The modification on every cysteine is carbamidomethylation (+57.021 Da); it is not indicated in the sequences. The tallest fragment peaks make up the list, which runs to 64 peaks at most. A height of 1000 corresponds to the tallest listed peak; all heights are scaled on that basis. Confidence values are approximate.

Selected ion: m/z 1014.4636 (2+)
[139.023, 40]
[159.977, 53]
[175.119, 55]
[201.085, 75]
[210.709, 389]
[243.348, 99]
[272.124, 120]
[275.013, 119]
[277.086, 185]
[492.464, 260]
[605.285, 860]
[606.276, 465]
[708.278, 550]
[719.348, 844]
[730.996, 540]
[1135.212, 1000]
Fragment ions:
- y1, 175.119
- y5, 606.276
- y6, 719.348
- b2, 277.086
- AEA internal, 272.124
Peptide matches: {"M(+15.99)EVSNYNNDILLAEACR": "strong, 90%"}
Modifications: oxidation on M1; Molecular formula: C83H134N24O31S2; Calculated mass: 2026.9088 Da; Mass error: +1.9 ppm; Matched intensity: 30%; Bonds covered: 4 of 16; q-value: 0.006; Observed mass: 2026.913 Da

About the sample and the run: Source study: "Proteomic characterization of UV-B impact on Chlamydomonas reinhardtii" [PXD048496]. The sample was sourced from Chlamydomonas reinhardtii. Recorded for this sample: material: cells, membrane-enriched pellet; treatment: UV-B; time: 16 h; medium: High Salt Medium. The enzyme used for digestion was trypsin. Spectrometer: Q Exactive HF.